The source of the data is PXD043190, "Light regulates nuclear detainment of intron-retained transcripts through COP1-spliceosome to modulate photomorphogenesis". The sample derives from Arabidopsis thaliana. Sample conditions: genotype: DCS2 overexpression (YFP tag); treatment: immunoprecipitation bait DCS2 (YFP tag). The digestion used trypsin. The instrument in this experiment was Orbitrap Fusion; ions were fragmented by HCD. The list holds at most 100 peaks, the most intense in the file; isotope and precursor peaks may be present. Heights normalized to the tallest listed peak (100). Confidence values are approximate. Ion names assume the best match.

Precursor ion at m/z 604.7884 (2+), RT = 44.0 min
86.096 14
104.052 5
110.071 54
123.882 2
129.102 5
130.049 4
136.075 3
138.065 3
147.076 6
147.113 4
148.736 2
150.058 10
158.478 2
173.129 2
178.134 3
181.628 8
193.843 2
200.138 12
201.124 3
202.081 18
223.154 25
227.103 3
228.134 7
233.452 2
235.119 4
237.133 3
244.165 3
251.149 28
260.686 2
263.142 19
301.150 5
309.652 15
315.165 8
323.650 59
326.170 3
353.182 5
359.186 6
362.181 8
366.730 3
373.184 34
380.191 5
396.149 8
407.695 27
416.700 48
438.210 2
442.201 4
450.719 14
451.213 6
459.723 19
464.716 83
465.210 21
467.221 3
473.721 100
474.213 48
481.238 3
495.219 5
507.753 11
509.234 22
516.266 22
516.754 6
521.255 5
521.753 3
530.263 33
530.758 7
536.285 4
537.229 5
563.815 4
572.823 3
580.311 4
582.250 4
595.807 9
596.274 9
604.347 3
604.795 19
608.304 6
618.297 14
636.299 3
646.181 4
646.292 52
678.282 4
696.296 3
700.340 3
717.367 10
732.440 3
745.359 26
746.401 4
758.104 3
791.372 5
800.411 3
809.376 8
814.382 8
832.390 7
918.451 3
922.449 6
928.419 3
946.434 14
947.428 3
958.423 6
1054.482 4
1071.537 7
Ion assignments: 86.096: immonium L/I | 104.052: immonium M | 110.071: immonium H | 150.058: y1 | 200.138: int NL-CO | 202.081: int SN | 223.154: a2 | 228.134: int NL | 237.133: int HV | 251.149: b2 | 263.142: y2 | 301.150: int VSN | 315.165: int SNL | 323.650: b5^2+ | 362.181: b3-H2O | 373.184: b6^2+ | 380.191: b3 | 396.149: int EEH | 407.695: b7-H2O^2+ | 416.700: b7^2+ | 438.210: int HVSN | 464.716: b8-H2O^2+ | 465.210: b8-NH3^2+ | 473.721: b8^2+ | 481.238: a4 | 495.219: int EEHV | 509.234: b4 | 521.255: b9-H2O^2+ | 521.753: b9-H2O^2+ iso1 | 530.263: b9^2+ | 596.274: prec-NH3^2+ | 618.297: a5 | 646.292: b5 | 700.340: y6 | 717.367: a6 | 745.359: b6 | 814.382: b7-H2O | 832.390: b7 | 928.419: b8-H2O | 946.434: b8 | 958.423: y8 | 1054.482: y9-NH3
Candidate: HLEEHVSNLM
Conf.: confident, 99%
Modified residues: none; Calculated mass: 1207.5656 Da; Cleavages seen: 8 of 9; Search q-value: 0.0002; Measured neutral mass: 1207.562 Da; Order not shown by the fragments: H1-L2